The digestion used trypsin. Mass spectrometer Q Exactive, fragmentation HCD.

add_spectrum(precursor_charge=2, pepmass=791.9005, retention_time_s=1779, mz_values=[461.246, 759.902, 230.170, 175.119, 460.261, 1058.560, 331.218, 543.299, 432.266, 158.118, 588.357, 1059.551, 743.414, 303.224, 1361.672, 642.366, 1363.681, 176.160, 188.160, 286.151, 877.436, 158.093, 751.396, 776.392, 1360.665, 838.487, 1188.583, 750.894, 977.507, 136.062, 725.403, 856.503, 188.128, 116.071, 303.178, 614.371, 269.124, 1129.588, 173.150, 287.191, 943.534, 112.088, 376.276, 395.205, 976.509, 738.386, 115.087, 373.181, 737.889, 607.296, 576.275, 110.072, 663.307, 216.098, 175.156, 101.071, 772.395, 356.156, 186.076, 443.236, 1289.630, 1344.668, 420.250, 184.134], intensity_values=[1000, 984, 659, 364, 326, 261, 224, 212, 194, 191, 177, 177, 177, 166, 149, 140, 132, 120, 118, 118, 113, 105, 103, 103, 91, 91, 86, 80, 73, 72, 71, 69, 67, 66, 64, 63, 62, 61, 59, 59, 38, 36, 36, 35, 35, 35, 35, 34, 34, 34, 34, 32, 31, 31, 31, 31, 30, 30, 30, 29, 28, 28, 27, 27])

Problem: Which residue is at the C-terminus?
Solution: R, that is, arginine.

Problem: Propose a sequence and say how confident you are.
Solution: [TMT6plex]-TEM[Oxidation]VTISDASQR (99%)

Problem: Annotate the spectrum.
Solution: 101.071 (Q immonium), 112.088 (R-NH3 immonium), 158.093 (y1-NH3), 175.119 (y1), 230.170 (intact tag), 286.151 (y2-NH3), 303.178 (y2), 303.224 (a1), 331.218 (b1), 373.181 (y3-NH3), 432.266 (a2), 443.236 (y4-H2O), 460.261 (b2), 461.246 (y4), 543.299 (b3-CH4SO), 576.275 (y5), 607.296 (b3), 642.366 (b4-CH4SO), 663.307 (y6), 743.414 (b5-CH4SO), 759.902 (precursor-CH4SO^2), 776.392 (y7), 856.503 (b6-CH4SO), 877.436 (y8), 943.534 (b7-CH4SO), 976.509 (y9), 1058.560 (b8-CH4SO), 1059.551 (y10-CH4SO), 1129.588 (b9-CH4SO), 1188.583 (y11-CH4SO)

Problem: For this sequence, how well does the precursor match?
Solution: With a calculated m/z of 791.9008, the error comes to -0.4 ppm.